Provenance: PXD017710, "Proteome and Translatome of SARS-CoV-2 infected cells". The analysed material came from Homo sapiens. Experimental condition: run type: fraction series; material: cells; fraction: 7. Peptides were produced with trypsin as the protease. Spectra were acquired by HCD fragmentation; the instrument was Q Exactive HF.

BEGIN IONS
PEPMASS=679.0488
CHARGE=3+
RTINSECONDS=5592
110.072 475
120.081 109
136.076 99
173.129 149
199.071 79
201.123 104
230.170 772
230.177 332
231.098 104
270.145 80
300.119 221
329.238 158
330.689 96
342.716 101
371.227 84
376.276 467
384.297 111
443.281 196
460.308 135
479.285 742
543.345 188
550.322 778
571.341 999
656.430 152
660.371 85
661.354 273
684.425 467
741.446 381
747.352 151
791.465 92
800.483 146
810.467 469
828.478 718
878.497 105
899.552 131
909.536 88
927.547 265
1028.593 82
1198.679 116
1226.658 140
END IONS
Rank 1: (+229.16)-VNQIGSVTESLQACK(+229.16) (0.60) or (+229.16)-VNQIGSVTESIQACK(+229.16) (0.35)
I/L variants: identical fragment masses.
Measured neutral mass: 2034.125 Da
Fragment annotation (best match):
376.276,y1
479.285,y2
550.322,y3
791.465,y5
878.497,y6
329.238,b1
443.281,b2
571.341,b3
684.425,b4
741.446,b5
828.478,b6
927.547,b7
1028.593,b8
660.371,y4-H2O
661.354,y4-NH3
810.467,b6-H2O
909.536,b7-H2O
1226.658,b10-H2O
543.345,a3
656.430,a4
800.483,a6
899.552,a7
173.129,internal VT-CO
201.123,internal VT
231.098,internal TE
230.170,intact tag